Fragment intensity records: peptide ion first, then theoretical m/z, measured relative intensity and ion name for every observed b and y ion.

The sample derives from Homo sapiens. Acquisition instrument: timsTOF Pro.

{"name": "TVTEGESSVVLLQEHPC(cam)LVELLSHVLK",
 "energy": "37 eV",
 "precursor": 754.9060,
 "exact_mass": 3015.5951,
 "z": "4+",
 "ms2": [[201.123, 42, "b_2+"], [260.197, 49, "y_2+"], [302.171, 89, "b_3+"], [359.265, 12, "y_3+"], [431.214, 79, "b_4+"], [469.787, 86, "y_8++"], [488.235, 100, "b_5+"], [496.324, 92, "y_4+"], [583.356, 77, "y_5+"], [617.278, 60, "b_6+"], [696.440, 61, "y_6+"], [704.310, 22, "b_7+"], [704.405, 34, "y_12++"], [772.935, 80, "y_13++"], [791.342, 53, "b_8+"], [809.524, 31, "y_7+"], [837.456, 66, "y_14++"], [890.410, 60, "b_9+"], [901.485, 10, "y_15++"], [938.567, 63, "y_8+"], [958.027, 47, "y_16++"], [989.479, 59, "b_10+"], [1014.569, 54, "y_17++"], [1037.635, 11, "y_9+"], [1064.103, 51, "y_18++"], [1104.546, 44, "b_20++"], [1113.638, 66, "y_19++"], [1157.154, 48, "y_20++"], [1200.670, 37, "y_21++"], [1407.803, 38, "y_12+"], [1544.862, 24, "y_13+"]]}

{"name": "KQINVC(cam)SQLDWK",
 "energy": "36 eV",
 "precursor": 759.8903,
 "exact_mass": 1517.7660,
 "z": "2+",
 "ms2": [[257.161, 47, "b_2+"], [333.192, 45, "y_2+"], [370.245, 100, "b_3+"], [448.219, 41, "y_3+"], [484.288, 35, "b_4+"], [561.303, 34, "y_4+"], [583.356, 51, "b_5+"], [776.394, 82, "y_6+"], [830.419, 15, "b_7+"], [936.424, 7, "y_7+"], [1035.493, 26, "y_8+"], [1071.562, 9, "b_9+"], [1149.536, 27, "y_9+"], [1186.589, 22, "b_10+"], [1262.620, 8, "y_10+"]]}

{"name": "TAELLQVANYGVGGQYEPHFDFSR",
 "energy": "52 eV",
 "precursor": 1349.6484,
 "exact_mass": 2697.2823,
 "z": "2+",
 "ms2": [[524.246, 100, "y_4+"], [528.303, 37, "b_5+"], [656.361, 15, "b_6+"], [671.315, 51, "y_5+"], [755.430, 66, "b_7+"], [826.467, 73, "b_8+"], [905.426, 78, "y_7+"], [1103.573, 47, "b_10+"], [1259.663, 42, "b_12+"]]}

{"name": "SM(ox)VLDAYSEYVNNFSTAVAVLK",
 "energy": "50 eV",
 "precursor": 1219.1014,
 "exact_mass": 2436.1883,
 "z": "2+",
 "ms2": [[235.075, 100, "b_2+"], [430.302, 89, "y_4+"], [447.227, 51, "b_4+"], [633.291, 70, "b_6+"], [1163.642, 55, "y_11+"], [1175.493, 42, "b_10+"]]}

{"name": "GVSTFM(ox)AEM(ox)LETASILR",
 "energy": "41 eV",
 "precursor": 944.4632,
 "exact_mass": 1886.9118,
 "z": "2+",
 "ms2": [[244.129, 96, "b_3+"], [288.203, 51, "y_2+"], [401.287, 47, "y_3+"], [488.319, 100, "y_4+"], [492.245, 19, "b_5+"], [559.356, 29, "y_5+"], [639.281, 62, "b_6+"], [660.404, 34, "y_6+"], [710.318, 59, "b_7+"], [789.446, 70, "y_7+"], [839.360, 25, "b_8+"], [902.531, 50, "y_8+"], [986.396, 31, "b_9+"], [1049.566, 68, "y_9+"], [1099.480, 18, "b_10+"], [1178.609, 46, "y_10+"], [1228.522, 57, "b_11+"], [1249.646, 19, "y_11+"], [1396.681, 36, "y_12+"], [1543.750, 20, "y_13+"]]}

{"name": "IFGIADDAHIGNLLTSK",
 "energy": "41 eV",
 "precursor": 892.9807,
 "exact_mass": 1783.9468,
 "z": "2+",
 "ms2": [[261.160, 58, "b_2+"], [318.181, 57, "b_3+"], [335.193, 36, "y_3+"], [431.265, 42, "b_4+"], [448.277, 41, "y_4+"], [502.302, 25, "b_5+"], [561.361, 21, "y_5+"], [675.404, 43, "y_6+"], [732.356, 57, "b_7+"], [732.425, 100, "y_7+"], [803.393, 76, "b_8+"], [845.509, 84, "y_8+"], [982.568, 25, "y_9+"], [1053.536, 23, "b_10+"], [1053.605, 33, "y_10+"], [1168.632, 37, "y_11+"], [1283.659, 9, "y_12+"], [1354.696, 9, "y_13+"]]}

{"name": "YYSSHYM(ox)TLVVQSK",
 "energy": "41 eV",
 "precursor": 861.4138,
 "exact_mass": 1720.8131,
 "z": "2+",
 "ms2": [[234.145, 40, "y_2+"], [327.134, 35, "b_2+"], [362.203, 44, "y_3+"], [461.272, 45, "y_4+"], [560.340, 68, "y_5+"], [638.257, 37, "b_5+"], [673.424, 100, "y_6+"], [774.472, 34, "y_7+"], [801.320, 8, "b_6+"], [948.356, 7, "b_7+"], [1084.571, 32, "y_9+"], [1261.556, 28, "b_10+"], [1360.624, 20, "b_11+"]]}

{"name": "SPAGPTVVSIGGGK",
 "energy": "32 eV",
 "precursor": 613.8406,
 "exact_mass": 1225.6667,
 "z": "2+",
 "ms2": [[256.129, 42, "b_3+"], [261.156, 32, "y_3+"], [313.151, 47, "b_4+"], [318.177, 44, "y_4+"], [431.261, 29, "y_5+"], [511.251, 26, "b_6+"], [518.293, 61, "y_6+"], [610.320, 20, "b_7+"], [617.362, 100, "y_7+"], [709.388, 15, "b_8+"], [716.430, 34, "y_8+"], [796.420, 5, "b_9+"], [817.478, 43, "y_9+"], [909.504, 17, "b_10+"], [914.531, 49, "y_10+"], [966.525, 24, "b_11+"], [971.552, 69, "y_11+"], [1023.547, 27, "b_12+"], [1042.589, 26, "y_12+"]]}

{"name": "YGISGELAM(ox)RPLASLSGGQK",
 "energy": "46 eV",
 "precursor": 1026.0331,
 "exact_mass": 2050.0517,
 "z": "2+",
 "ms2": [[275.171, 100, "y_2+"], [332.193, 36, "y_3+"], [389.214, 89, "y_4+"], [421.208, 50, "b_4+"], [476.246, 72, "y_5+"], [478.230, 30, "b_5+"], [589.330, 91, "y_6+"], [607.272, 28, "b_6+"], [676.362, 50, "y_7+"], [720.356, 31, "b_7+"], [747.400, 65, "y_8+"], [938.429, 11, "b_9+"], [957.536, 52, "y_10+"], [1113.637, 75, "y_11+"], [1260.673, 52, "y_12+"], [1573.837, 57, "y_15+"], [1575.820, 42, "b_15+"]]}